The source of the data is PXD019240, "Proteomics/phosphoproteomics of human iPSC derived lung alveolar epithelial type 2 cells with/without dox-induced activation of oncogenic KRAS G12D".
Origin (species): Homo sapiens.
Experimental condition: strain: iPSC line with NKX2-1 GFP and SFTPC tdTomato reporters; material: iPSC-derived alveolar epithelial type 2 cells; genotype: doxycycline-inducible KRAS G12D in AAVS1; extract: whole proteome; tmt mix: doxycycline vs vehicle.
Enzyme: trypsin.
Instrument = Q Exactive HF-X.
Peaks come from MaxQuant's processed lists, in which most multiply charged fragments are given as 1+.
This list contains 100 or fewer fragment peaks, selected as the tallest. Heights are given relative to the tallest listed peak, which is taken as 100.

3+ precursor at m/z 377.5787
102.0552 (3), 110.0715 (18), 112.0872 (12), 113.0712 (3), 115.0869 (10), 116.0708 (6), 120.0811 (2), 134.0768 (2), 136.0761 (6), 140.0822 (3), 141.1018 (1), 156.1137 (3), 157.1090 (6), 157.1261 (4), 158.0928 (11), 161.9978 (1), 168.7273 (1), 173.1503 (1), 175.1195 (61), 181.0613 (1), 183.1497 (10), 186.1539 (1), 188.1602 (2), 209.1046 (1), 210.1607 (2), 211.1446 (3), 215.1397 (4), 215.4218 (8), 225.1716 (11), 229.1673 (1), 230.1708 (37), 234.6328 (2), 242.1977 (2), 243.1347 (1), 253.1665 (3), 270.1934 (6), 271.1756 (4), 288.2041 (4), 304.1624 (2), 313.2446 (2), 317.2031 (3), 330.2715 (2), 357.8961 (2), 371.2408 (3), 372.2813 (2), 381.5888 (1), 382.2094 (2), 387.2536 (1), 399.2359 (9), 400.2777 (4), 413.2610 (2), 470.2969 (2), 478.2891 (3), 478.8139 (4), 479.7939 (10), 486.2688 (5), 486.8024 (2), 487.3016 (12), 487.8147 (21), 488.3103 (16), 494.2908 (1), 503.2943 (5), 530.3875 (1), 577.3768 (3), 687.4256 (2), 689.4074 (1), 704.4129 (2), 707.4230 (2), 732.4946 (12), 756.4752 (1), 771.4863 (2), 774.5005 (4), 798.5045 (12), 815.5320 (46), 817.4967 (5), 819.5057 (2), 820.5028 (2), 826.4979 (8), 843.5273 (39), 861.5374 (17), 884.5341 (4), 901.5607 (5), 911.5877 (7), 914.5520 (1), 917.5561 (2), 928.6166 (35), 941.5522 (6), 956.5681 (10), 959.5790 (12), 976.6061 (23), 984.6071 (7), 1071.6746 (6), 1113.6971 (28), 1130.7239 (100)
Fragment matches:
- 175.1195: y(1)
- 288.2041: y(2)
- 732.4946: y(4)
- 861.5374: y(5)
- 487.8147: y(6)^2
- 270.1934: b(2)
- 399.2359: b(3)
- 486.2688: b(4)
- 843.5273: b(5)
- 478.8139: b(6)^2
- 157.1090: y(1)-H2O
- 158.0928: y(1)-NH3
- 271.1756: y(2)-NH3
- 253.1665: b(2)-NH3
- 382.2094: b(3)-NH3
- 234.6328: b(4)-H2O^2
- 826.4979: b(5)-NH3
- 413.2610: b(5)-H2O^2
- 470.2969: b(6)-NH3^2
- 242.1977: a(2)
- 371.2408: a(3)
- 815.5320: a(5)
- 1130.7239: precursor
- 687.4256: internal LESK(tmt)
- 102.0552: immonium E
- 112.0872: immonium R-NH3
- 230.1708: tag ion
Matches: {"RLESK(tmt)IR": "firm, 99%"}
Mods: a TMT 6/10/11-plex tag on K5 | Elemental formula: C46[13C]4H92N15[15N]O13 | Precursor error: +0.7 ppm | Explained intensity: 54% | Bonds covered: 6 of 6 | Protein match: Keratin, type I cytoskeletal 18 (KRT18, P05783) | Residues: 107-113 | Species: Homo sapiens | Precursor neutral mass: 1129.714 Da | Order not fixed by the main ion series: none